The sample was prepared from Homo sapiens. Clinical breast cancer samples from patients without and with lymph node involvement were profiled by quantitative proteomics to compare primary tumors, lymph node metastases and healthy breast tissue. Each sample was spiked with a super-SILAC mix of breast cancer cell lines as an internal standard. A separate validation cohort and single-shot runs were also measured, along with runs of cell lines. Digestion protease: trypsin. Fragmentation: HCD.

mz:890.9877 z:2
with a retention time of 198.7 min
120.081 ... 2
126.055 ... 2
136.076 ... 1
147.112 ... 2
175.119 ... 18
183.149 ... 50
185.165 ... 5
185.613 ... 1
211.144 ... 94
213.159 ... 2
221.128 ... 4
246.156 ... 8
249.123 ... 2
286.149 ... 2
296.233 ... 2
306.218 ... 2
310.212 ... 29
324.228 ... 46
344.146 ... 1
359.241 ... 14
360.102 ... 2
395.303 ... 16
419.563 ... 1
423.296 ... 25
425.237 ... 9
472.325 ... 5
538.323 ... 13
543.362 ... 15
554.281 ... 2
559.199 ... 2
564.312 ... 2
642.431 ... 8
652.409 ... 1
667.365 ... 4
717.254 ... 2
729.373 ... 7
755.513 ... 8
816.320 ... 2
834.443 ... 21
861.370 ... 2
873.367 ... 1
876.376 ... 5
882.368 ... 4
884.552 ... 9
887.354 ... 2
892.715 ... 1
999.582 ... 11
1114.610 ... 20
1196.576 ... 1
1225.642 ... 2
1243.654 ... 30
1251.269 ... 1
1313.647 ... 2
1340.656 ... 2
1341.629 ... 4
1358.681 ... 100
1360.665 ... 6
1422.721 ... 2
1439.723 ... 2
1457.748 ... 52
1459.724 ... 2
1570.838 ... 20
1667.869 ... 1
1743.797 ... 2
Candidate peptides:
* LPIVN[Deamidated]EDDELVAIIAR (very strong, 99%)
Molecular formula: C79H133N19O27 | Calculated monoisotopic mass: 1779.9618 Da | Precursor mass error: -0.6 ppm | Bond coverage: 15 of 15
Interpreted peaks: 175.119 = y1; 183.149 = a2; 185.165 = int(IV-CO); 211.144 = b2; 213.159 = int(IV); 246.156 = y2; 296.233 = a3; 306.218 = b3-H2O; 310.212 = int(PIV); 324.228 = b3; 344.146 = int(VN[Deamidated]E); 359.241 = y3; 360.102 = int(N[Deamidated]ED); 395.303 = a4; 423.296 = b4; 425.237 = int(PIVN[Deamidated]); 472.325 = y4; 538.323 = b5; 543.362 = y5; 554.281 = int(PIVN[Deamidated]E); 642.431 = y6; 667.365 = b6; 729.373 = y13(2+); 755.513 = y7; 834.443 = y15(2+); 884.552 = y8; 999.582 = y9; 1114.610 = y10; 1225.642 = y11-H2O; 1243.654 = y11; 1340.656 = y12-H2O; 1358.681 = y12; 1457.748 = y13; 1570.838 = y14; 1667.869 = y15